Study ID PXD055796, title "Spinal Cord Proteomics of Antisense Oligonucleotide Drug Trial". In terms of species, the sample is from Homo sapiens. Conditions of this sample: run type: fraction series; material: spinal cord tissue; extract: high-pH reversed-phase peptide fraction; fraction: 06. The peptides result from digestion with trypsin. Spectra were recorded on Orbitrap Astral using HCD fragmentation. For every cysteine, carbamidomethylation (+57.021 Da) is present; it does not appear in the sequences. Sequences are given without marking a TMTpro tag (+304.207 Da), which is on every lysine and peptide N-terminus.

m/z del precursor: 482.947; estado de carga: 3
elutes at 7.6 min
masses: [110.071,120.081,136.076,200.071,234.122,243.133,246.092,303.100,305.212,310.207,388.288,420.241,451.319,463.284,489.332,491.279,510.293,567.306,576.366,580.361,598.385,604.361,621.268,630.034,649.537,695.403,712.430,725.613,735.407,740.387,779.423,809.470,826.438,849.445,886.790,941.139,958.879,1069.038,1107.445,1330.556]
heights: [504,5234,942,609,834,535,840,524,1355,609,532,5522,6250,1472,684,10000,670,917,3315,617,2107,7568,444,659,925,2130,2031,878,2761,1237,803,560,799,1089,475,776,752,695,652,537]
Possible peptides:
1. DAIMNFK, 0.99
Theoretical neutral mass: 1445.8198 Da
Explained intensity: 75%
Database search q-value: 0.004
Protein's organism: Homo sapiens
Assignments: 451.319 -> y1; 598.385 -> y2; 712.430 -> y3; 420.241 -> b1; 491.279 -> b2; 604.361 -> b3; 735.407 -> b4; 849.445 -> b5; 695.403 -> y3-NH3; 826.438 -> y4-NH3; 463.284 -> a2; 576.366 -> a3; 246.092 -> int. MN; 120.081 -> immonium F; 305.212 -> cleaved tag